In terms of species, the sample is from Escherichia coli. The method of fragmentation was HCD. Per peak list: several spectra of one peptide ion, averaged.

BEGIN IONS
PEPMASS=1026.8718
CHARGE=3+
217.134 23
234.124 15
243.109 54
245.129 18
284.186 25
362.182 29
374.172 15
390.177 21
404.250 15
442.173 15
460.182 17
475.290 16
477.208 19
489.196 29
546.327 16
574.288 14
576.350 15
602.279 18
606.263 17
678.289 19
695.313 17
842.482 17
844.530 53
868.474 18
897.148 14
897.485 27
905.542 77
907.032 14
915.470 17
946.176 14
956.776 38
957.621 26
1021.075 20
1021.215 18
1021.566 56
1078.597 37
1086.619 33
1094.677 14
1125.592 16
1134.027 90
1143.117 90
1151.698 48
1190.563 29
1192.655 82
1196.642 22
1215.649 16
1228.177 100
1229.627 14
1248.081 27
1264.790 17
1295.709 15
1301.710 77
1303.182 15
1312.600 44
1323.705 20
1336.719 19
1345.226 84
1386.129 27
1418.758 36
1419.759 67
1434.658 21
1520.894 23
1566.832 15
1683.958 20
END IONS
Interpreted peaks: 243.11 -> b3 | 362.18 -> a4 | 390.18 -> b4 | 404.25 -> y4 | 460.18 -> b5-NH3 | 475.29 -> y5 | 477.21 -> b5 | 546.33 -> y6 | 576.35 -> y12^2 | 606.26 -> b6-H2O | 678.29 -> b7-NH3 | 695.31 -> b7 | 842.48 -> y17^2 | 844.53 -> y9 | 946.18 -> y27^3 | 957.62 -> y10 | 1021.08 -> y20^2 | 1021.22 -> precursor-NH3^3 | 1021.57 -> precursor-NH3^3 iso1 | 1078.60 -> y21^2 | 1094.68 -> y11 | 1143.12 -> y22^2 | 1151.70 -> y12 | 1192.66 -> y23^2 | 1228.18 -> y24^2 | 1264.79 -> y13 | 1301.71 -> y25^2 | 1336.72 -> y26-NH3^2 | 1345.23 -> y26^2 | 1418.76 -> y27^2 | 1520.89 -> y16 | 1683.96 -> y17
Top hit: GANFSFAVEDTQKYGQAIGHIGKLAAGSLK - almost certain
PTMs: none
Calculated monoisotopic mass: 3077.5934 Da
Share of listed intensity explained: 57%
Protein match: Alanine--tRNA ligase (alaS, P00957)
Species: Escherichia coli